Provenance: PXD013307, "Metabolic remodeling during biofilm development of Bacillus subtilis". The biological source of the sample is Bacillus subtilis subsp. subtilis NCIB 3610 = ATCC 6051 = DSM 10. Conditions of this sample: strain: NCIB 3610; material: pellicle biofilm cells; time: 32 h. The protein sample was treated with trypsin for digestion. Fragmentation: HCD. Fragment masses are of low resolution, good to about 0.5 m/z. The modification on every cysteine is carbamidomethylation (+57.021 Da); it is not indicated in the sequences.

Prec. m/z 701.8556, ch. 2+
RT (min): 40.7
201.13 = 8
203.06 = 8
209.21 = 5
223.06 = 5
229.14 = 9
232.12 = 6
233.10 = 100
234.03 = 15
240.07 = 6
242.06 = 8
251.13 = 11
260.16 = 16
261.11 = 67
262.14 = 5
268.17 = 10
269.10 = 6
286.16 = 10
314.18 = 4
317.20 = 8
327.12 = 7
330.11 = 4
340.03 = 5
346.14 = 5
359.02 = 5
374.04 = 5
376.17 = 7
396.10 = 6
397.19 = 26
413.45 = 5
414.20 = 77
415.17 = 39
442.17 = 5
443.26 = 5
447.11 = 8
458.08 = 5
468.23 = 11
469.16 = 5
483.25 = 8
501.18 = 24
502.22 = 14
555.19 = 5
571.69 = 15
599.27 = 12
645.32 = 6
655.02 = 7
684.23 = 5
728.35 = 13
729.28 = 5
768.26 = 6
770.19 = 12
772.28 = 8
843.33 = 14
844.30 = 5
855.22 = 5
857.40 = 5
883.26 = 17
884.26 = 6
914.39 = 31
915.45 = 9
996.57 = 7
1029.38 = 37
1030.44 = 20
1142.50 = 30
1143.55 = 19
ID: LFLDGEEMAHIK - 99%
Modifications: none; Formula: C63H99N15O19S; Monoisotopic mass: 1401.6962 Da; Backbone bonds with an ion: 10 of 11; Observed mass: 1401.697 Da; Order not shown by the fragments: I11-K12
Identified fragments: 233.10 a2, 242.06 y2-H2O, 260.16 y2, 261.11 b2, 346.14 a3, 397.19 y3, 468.23 y4, 469.16 y4 isotope, 571.69 y10++, 599.27 y5, 645.32 y11++, 728.35 y6, 729.28 y6 isotope, 857.40 y7, 914.39 y8, 915.45 y8 isotope, 1029.38 y9, 1030.44 y9 isotope, 1142.50 y10